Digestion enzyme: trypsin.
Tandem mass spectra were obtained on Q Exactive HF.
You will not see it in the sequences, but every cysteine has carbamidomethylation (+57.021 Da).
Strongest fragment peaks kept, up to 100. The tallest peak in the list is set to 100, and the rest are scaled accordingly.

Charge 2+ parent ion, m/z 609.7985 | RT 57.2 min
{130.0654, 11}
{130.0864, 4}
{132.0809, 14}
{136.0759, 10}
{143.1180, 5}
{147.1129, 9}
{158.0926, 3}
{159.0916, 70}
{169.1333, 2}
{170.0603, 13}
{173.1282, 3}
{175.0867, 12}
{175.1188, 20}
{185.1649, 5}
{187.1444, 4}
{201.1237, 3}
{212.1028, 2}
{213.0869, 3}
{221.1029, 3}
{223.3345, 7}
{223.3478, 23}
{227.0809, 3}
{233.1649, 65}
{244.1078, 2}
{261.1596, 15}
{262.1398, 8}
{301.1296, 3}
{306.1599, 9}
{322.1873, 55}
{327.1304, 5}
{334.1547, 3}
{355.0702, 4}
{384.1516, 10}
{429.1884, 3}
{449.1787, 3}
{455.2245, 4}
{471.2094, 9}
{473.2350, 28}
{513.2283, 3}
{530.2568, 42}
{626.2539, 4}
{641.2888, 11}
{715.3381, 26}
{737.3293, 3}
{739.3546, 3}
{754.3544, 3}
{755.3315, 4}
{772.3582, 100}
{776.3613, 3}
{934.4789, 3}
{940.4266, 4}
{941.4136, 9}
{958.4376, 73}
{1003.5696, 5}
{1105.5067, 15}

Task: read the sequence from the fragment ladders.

For precursor m/z 609.7985 and charge 2+: neutral mass 1217.582 Da.

Start at 19.018 (water plus a proton) and follow the y series from the C-terminus:
y1 147.1129: +128.0951 = K
y2 262.1398: +115.0269 = D
y4 473.2350: +211.0952 = a gap that may be N + P (this step gives no order)
y5 530.2568: +57.0218 = G
y7 715.3381: +185.0813 = a gap that may be A + N, or G + Q (this step gives no order)
y8 772.3582: +57.0201 = G
y9 958.4376: +186.0794 = W
y10 1105.5067: +147.0691 = F
MH+ - last y ion: 113.08 = L/I

Putting the steps together: LFWG[gap 185.0813]G[gap 211.0952]DK. This is not a full sequence. Mass does not tell L from I, so L stands for either.

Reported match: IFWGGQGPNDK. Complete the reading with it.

The gap of 185.0813 is GQ, calculated 185.080.
The gap of 211.0952 is PN, calculated 211.096.
Calculated mass 1217.583 Da; observed 1217.582 Da.

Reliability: 99%
Identified fragments: y1-NH3 = 130.0864 | y1 = 147.1129 | W immonium = 159.0916 | int PN = 212.1028 | a2 = 233.1649 | int WG = 244.1078 | b2 = 261.1596 | y2 = 262.1398 | int WGG = 301.1296 | int FW-CO = 306.1599 | int PND = 327.1304 | int FW = 334.1547 | int GPND = 384.1516 | int WGGQ = 429.1884 | y4-H2O = 455.2245 | y9-NH3^2 = 471.2094 | y4 = 473.2350 | y5-NH3 = 513.2283 | y5 = 530.2568 | y6-NH3 = 641.2888 | y7 = 715.3381 | y8-H2O = 754.3544 | y8-NH3 = 755.3315 | y8 = 772.3582 | b9-NH3 = 940.4266 | y9-NH3 = 941.4136 | y9 = 958.4376 | y10 = 1105.5067